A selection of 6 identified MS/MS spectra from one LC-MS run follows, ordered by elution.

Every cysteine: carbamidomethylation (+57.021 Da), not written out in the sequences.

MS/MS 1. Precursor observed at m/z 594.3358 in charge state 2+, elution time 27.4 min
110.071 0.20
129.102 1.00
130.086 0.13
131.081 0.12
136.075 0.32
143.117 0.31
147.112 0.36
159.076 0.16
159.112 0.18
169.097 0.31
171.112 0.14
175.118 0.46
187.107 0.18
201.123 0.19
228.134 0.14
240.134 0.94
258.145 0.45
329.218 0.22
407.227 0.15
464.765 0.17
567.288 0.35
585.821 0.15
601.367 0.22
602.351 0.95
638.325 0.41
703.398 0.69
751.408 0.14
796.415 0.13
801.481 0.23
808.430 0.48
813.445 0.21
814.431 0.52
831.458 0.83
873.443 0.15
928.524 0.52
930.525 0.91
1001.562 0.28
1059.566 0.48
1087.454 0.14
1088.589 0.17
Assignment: VSAVQTPSGTIK (99%)
Precursor mass error: +1.1 ppm | Bonds covered: 7 of 11 | Observed mass: 1186.657 Da | Residues whose order the peaks leave open: P7-I11
Fragment annotation:
110.071 0.20 <n/a>
129.102 1.00 <y1-H2O>
130.086 0.13 <y1-NH3>
131.081 0.12 <internal SA-CO>
136.075 0.32 <n/a>
143.117 0.31 <internal AV-CO>
147.112 0.36 <y1>
159.076 0.16 <internal SA>
159.112 0.18 <a2>
169.097 0.31 <b2-H2O>
171.112 0.14 <internal AV>
175.118 0.46 <n/a>
187.107 0.18 <b2>
201.123 0.19 <n/a>
228.134 0.14 <internal VQ>
240.134 0.94 <b3-H2O>
258.145 0.45 <b3>
329.218 0.22 <n/a>
407.227 0.15 <y8-H2O 2+>
464.765 0.17 <n/a>
567.288 0.35 <n/a>
585.821 0.15 <p-NH3 2+>
601.367 0.22 <n/a>
602.351 0.95 <y6>
638.325 0.41 <n/a>
703.398 0.69 <y7>
751.408 0.14 <n/a>
796.415 0.13 <n/a>
801.481 0.23 <n/a>
808.430 0.48 <n/a>
813.445 0.21 <y8-H2O>
814.431 0.52 <y8-NH3>
831.458 0.83 <y8>
873.443 0.15 <n/a>
928.524 0.52 <n/a>
930.525 0.91 <y9>
1001.562 0.28 <y10>
1059.566 0.48 <n/a>
1087.454 0.14 <n/a>
1088.589 0.17 <y11>

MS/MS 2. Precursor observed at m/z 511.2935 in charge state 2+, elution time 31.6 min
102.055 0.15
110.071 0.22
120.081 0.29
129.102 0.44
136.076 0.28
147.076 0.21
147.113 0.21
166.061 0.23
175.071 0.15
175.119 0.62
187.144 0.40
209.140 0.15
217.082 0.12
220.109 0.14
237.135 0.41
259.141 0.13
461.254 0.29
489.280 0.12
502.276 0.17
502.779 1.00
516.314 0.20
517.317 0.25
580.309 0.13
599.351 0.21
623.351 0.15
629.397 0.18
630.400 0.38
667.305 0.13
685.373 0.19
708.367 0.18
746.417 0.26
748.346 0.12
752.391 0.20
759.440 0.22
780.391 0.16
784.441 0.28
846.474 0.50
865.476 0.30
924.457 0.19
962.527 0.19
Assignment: RIESLFTR (95%)
Precursor mass error: +0.8 ppm | Bonds covered: 6 of 7 | Observed mass: 1020.572 Da | Residues whose order the peaks leave open: S4-L5
Fragment annotation:
102.055 0.15 <imm. E>
110.071 0.22 <n/a>
120.081 0.29 <imm. F>
129.102 0.44 <n/a>
136.076 0.28 <n/a>
147.076 0.21 <n/a>
147.113 0.21 <n/a>
166.061 0.23 <n/a>
175.071 0.15 <n/a>
175.119 0.62 <y1>
187.144 0.40 <n/a>
209.140 0.15 <n/a>
217.082 0.12 <n/a>
220.109 0.14 <n/a>
237.135 0.41 <n/a>
259.141 0.13 <y2-NH3>
461.254 0.29 <n/a>
489.280 0.12 <n/a>
502.276 0.17 <n/a>
502.779 1.00 <p-NH3 2+>
516.314 0.20 <n/a>
517.317 0.25 <n/a>
580.309 0.13 <n/a>
599.351 0.21 <b5>
623.351 0.15 <y5>
629.397 0.18 <n/a>
630.400 0.38 <n/a>
667.305 0.13 <n/a>
685.373 0.19 <n/a>
708.367 0.18 <n/a>
746.417 0.26 <b6>
748.346 0.12 <n/a>
752.391 0.20 <y6>
759.440 0.22 <n/a>
780.391 0.16 <n/a>
784.441 0.28 <n/a>
846.474 0.50 <n/a>
865.476 0.30 <y7>
924.457 0.19 <n/a>
962.527 0.19 <n/a>

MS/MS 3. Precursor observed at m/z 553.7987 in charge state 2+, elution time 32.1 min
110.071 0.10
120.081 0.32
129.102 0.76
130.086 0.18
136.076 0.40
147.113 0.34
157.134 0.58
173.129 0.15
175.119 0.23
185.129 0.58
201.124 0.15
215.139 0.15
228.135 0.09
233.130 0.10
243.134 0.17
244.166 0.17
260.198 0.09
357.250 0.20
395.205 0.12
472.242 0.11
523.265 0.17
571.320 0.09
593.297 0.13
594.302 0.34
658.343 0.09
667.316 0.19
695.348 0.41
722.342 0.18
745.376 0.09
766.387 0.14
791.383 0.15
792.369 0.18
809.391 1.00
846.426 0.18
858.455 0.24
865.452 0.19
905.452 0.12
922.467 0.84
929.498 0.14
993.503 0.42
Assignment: LALNTAQYGR (90%)
Precursor mass error: -4.7 ppm | Bonds covered: 8 of 9 | Observed mass: 1105.583 Da | Residues whose order the peaks leave open: Y8-G9
Fragment annotation:
110.071 0.10 <n/a>
120.081 0.32 <n/a>
129.102 0.76 <n/a>
130.086 0.18 <n/a>
136.076 0.40 <imm. Y>
147.113 0.34 <n/a>
157.134 0.58 <a2>
173.129 0.15 <n/a>
175.119 0.23 <y1>
185.129 0.58 <b2>
201.124 0.15 <n/a>
215.139 0.15 <n/a>
228.135 0.09 <internal LN>
233.130 0.10 <n/a>
243.134 0.17 <n/a>
244.166 0.17 <n/a>
260.198 0.09 <n/a>
357.250 0.20 <n/a>
395.205 0.12 <y3>
472.242 0.11 <n/a>
523.265 0.17 <y4>
571.320 0.09 <n/a>
593.297 0.13 <n/a>
594.302 0.34 <y5>
658.343 0.09 <n/a>
667.316 0.19 <n/a>
695.348 0.41 <y6>
722.342 0.18 <n/a>
745.376 0.09 <n/a>
766.387 0.14 <n/a>
791.383 0.15 <y7-H2O>
792.369 0.18 <y7-NH3>
809.391 1.00 <y7>
846.426 0.18 <n/a>
858.455 0.24 <n/a>
865.452 0.19 <n/a>
905.452 0.12 <y8-NH3>
922.467 0.84 <y8>
929.498 0.14 <n/a>
993.503 0.42 <y9>

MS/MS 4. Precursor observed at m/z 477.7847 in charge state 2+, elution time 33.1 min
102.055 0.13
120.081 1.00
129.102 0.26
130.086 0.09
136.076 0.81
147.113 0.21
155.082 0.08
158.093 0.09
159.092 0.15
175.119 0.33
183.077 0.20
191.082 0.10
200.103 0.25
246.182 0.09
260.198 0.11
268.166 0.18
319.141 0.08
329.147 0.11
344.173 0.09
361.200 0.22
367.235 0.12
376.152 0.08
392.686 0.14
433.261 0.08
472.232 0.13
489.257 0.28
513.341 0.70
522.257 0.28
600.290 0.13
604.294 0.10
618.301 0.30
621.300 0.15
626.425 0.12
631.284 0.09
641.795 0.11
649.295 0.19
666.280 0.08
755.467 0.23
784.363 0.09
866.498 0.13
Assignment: AQEIPGIVK (90%)
Precursor mass error: +0.3 ppm | Bonds covered: 5 of 8 | Observed mass: 953.555 Da | Residues whose order the peaks leave open: A1-Q2, P5-I7
Fragment annotation:
102.055 0.13 <imm. E>
120.081 1.00 <n/a>
129.102 0.26 <y1-H2O>
130.086 0.09 <y1-NH3>
136.076 0.81 <n/a>
147.113 0.21 <y1>
155.082 0.08 <n/a>
158.093 0.09 <n/a>
159.092 0.15 <n/a>
175.119 0.33 <n/a>
183.077 0.20 <b2-NH3>
191.082 0.10 <n/a>
200.103 0.25 <b2>
246.182 0.09 <y2>
260.198 0.11 <n/a>
268.166 0.18 <internal IPG>
319.141 0.08 <n/a>
329.147 0.11 <b3>
344.173 0.09 <n/a>
361.200 0.22 <n/a>
367.235 0.12 <internal PGIV>
376.152 0.08 <n/a>
392.686 0.14 <n/a>
433.261 0.08 <y8-H2O 2+>
472.232 0.13 <n/a>
489.257 0.28 <n/a>
513.341 0.70 <y5>
522.257 0.28 <b5-NH3>
600.290 0.13 <n/a>
604.294 0.10 <n/a>
618.301 0.30 <n/a>
621.300 0.15 <n/a>
626.425 0.12 <y6>
631.284 0.09 <n/a>
641.795 0.11 <n/a>
649.295 0.19 <n/a>
666.280 0.08 <n/a>
755.467 0.23 <y7>
784.363 0.09 <n/a>
866.498 0.13 <y8-NH3>

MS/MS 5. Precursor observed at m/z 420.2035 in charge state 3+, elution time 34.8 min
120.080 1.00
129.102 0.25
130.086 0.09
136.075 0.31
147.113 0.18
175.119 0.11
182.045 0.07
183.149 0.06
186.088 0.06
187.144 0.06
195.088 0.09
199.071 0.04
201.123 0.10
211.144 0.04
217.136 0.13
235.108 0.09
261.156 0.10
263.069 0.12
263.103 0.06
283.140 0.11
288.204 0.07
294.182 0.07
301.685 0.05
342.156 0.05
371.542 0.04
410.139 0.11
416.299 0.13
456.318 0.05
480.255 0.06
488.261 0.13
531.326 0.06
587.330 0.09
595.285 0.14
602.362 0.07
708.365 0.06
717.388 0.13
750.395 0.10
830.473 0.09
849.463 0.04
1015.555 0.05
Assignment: FDM(+15.99)VYVGHFK (95%)
Precursor mass error: +2.7 ppm | Bonds covered: 7 of 9 | Observed mass: 1257.589 Da | Residues whose order the peaks leave open: F1-D2, G7-H8
Fragment annotation:
120.080 1.00 <imm. F>
129.102 0.25 <y1-H2O>
130.086 0.09 <y1-NH3>
136.075 0.31 <imm. Y>
147.113 0.18 <y1>
175.119 0.11 <n/a>
182.045 0.07 <n/a>
183.149 0.06 <n/a>
186.088 0.06 <n/a>
187.144 0.06 <n/a>
195.088 0.09 <internal GH>
199.071 0.04 <n/a>
201.123 0.10 <n/a>
211.144 0.04 <n/a>
217.136 0.13 <n/a>
235.108 0.09 <a2>
261.156 0.10 <n/a>
263.069 0.12 <internal DM(+15.99)>
263.103 0.06 <b2>
283.140 0.11 <n/a>
288.204 0.07 <n/a>
294.182 0.07 <y2>
301.685 0.05 <n/a>
342.156 0.05 <internal GHF>
371.542 0.04 <n/a>
410.139 0.11 <b3>
416.299 0.13 <n/a>
456.318 0.05 <n/a>
480.255 0.06 <n/a>
488.261 0.13 <y4>
531.326 0.06 <n/a>
587.330 0.09 <y5>
595.285 0.14 <n/a>
602.362 0.07 <n/a>
708.365 0.06 <n/a>
717.388 0.13 <n/a>
750.395 0.10 <y6>
830.473 0.09 <n/a>
849.463 0.04 <y7>
1015.555 0.05 <n/a>

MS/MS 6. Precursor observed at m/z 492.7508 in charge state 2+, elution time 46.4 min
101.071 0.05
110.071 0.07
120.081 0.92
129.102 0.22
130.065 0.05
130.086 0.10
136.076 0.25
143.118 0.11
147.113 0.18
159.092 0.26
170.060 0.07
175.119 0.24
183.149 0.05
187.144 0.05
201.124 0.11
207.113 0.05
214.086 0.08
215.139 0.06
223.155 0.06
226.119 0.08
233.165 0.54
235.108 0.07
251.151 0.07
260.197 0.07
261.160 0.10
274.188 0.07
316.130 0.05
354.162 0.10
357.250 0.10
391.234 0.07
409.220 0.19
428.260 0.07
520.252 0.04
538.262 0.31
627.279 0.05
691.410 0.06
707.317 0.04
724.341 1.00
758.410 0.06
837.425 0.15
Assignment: FLWEAYR (90%)
Precursor mass error: +0.6 ppm | Bonds covered: 5 of 6 | Observed mass: 983.487 Da | Residues whose order the peaks leave open: A5-Y6
Fragment annotation:
101.071 0.05 <n/a>
110.071 0.07 <n/a>
120.081 0.92 <imm. F>
129.102 0.22 <n/a>
130.065 0.05 <n/a>
130.086 0.10 <n/a>
136.076 0.25 <imm. Y>
143.118 0.11 <n/a>
147.113 0.18 <n/a>
159.092 0.26 <imm. W>
170.060 0.07 <n/a>
175.119 0.24 <y1>
183.149 0.05 <n/a>
187.144 0.05 <n/a>
201.124 0.11 <n/a>
207.113 0.05 <internal AY-CO>
214.086 0.08 <n/a>
215.139 0.06 <n/a>
223.155 0.06 <n/a>
226.119 0.08 <n/a>
233.165 0.54 <a2>
235.108 0.07 <internal AY>
251.151 0.07 <n/a>
260.197 0.07 <n/a>
261.160 0.10 <b2>
274.188 0.07 <n/a>
316.130 0.05 <internal WE>
354.162 0.10 <y5-NH3 2+>
357.250 0.10 <n/a>
391.234 0.07 <n/a>
409.220 0.19 <y3>
428.260 0.07 <n/a>
520.252 0.04 <y4-H2O>
538.262 0.31 <y4>
627.279 0.05 <n/a>
691.410 0.06 <n/a>
707.317 0.04 <y5-NH3>
724.341 1.00 <y5>
758.410 0.06 <n/a>
837.425 0.15 <y6>

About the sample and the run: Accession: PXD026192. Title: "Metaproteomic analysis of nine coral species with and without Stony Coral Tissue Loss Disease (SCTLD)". Experimental condition: organism: Meandrina meandrites; material: coral nubbin (tissue with skeleton). Peptides were generated by digestion with trypsin. MS instrument: Orbitrap Fusion Lumos.